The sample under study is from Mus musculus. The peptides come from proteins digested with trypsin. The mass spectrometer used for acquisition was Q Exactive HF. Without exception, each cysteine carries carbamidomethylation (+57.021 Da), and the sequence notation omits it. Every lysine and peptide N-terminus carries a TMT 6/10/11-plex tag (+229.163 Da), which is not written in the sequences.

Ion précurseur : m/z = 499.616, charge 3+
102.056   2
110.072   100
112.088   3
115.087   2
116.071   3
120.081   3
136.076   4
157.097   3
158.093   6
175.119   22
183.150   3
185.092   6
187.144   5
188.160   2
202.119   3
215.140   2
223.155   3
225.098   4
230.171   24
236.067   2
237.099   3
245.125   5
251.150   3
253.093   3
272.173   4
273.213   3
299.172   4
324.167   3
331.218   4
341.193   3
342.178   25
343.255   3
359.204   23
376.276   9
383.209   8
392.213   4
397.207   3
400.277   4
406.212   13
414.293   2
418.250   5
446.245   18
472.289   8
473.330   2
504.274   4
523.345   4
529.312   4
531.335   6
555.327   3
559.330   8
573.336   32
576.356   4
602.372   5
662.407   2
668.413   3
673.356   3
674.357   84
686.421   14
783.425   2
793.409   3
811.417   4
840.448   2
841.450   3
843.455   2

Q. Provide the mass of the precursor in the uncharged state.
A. In daltons, 1495.826, from (m/z − 1.00728) × 3.

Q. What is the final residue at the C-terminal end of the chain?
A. Residue: arginine (R).

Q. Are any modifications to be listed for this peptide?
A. No, nothing to report.

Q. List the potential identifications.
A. ESIDHLTIPSR
Chance of being right: 0.99

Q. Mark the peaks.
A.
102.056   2 [imm(E)]
110.072   100 [imm(H)]
112.088   3 [imm(R-17)]
115.087   2 [?]
116.071   3 [?]
120.081   3 [?]
136.076   4 [?]
157.097   3 [internal PS-28]
158.093   6 [y1-17]
175.119   22 [y1]
183.150   3 [?]
185.092   6 [internal PS]
187.144   5 [internal LT-28]
188.160   2 [?]
202.119   3 [?]
215.140   2 [internal LT]
223.155   3 [internal HL-28]
225.098   4 [internal DH-28]
230.171   24 [whole tag]
236.067   2 [?]
237.099   3 [?]
245.125   5 [y2-17]
251.150   3 [internal HL]
253.093   3 [internal DH]
272.173   4 [?]
273.213   3 [?]
299.172   4 [?]
324.167   3 [?]
331.218   4 [a1]
341.193   3 [y3-18]
342.178   25 [y3-17]
343.255   3 [?]
359.204   23 [y3]
376.276   9 [?]
383.209   8 [?]
392.213   4 [?]
397.207   3 [b5-18^2]
400.277   4 [?]
406.212   13 [b5^2]
414.293   2 [?]
418.250   5 [a2]
446.245   18 [b2]
472.289   8 [y4]
473.330   2 [?]
504.274   4 [b7-18^2]
523.345   4 [?]
529.312   4 [?]
531.335   6 [a3]
555.327   3 [y5-18]
559.330   8 [b3]
573.336   32 [y5]
576.356   4 [?]
602.372   5 [?]
662.407   2 [?]
668.413   3 [y6-18]
673.356   3 [?]
674.357   84 [b4]
686.421   14 [y6]
783.425   2 [a5]
793.409   3 [b5-18]
811.417   4 [b5]
840.448   2 [?]
841.450   3 [?]
843.455   2 [?]